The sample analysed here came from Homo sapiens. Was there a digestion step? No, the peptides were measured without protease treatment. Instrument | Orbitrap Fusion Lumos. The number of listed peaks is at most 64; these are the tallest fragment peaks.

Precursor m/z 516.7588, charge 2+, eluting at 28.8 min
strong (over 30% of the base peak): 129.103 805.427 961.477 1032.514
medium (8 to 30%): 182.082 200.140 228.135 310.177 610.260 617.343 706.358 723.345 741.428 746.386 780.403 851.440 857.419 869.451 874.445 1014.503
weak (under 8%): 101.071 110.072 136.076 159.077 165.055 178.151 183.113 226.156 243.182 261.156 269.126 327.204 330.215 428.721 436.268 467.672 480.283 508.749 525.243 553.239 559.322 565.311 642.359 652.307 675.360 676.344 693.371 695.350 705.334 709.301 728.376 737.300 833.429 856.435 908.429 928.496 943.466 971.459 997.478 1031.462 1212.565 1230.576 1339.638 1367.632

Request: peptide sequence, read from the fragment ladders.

The neutral mass calculated from the precursor m/z 516.7588 and charge 2+ is 1031.503 Da.

y series from the C-terminal end, starting value H2O + H+ (19.018):
y1 182.082: +163.064 = Y
y2 310.177: +128.095 = K
y4 480.283: +170.106 = possibly A + V, or G + L/I (order not shown)
y5 617.343: +137.060 = H
y6 746.386: +129.043 = E
y7 874.445: +128.059 = Q
y8 961.477: +87.032 = S
Delta (MH+ - last y): 71.03 = A

We read the b series from the N-terminus, starting from a proton (1.007):
b2 159.077: +158.070 = possibly A + S, or G + T (order not shown)
b(n) 553.239: +394.162 = an unread stretch
b(n) 610.260: +57.021 = G
b(n) 723.345: +113.085 = L/I
b(n) 851.440: +128.095 = K
From the end of the b ladder to the whole peptide (MH+, less water): 163.06 = Y

We match the spectrum to ASQEHGLKY, calculated mass 1031.504 Da. Caveat: nothing in these steps tells L from I.

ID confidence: 99%
Peak labels:
imm Q	101.07
imm H	110.07
imm Y	136.08
b2+	159.08
y1+	182.08
b3-H2O+	269.13
y2+	310.18
y7-H2O++	428.72
int(HGLK)	436.27
y4+	480.28
a5+	525.24
b5+	553.24
b6+	610.26
y5+	617.34
a7+	695.35
b7-H2O+	705.33
b7+	723.35
y6-H2O+	728.38
y6+	746.39
b8-H2O+	833.43
b8+	851.44
y7-H2O+	856.44
y7-NH3+	857.42
y7+	874.45
y8-H2O+	943.47
y8+	961.48
parent+	1032.51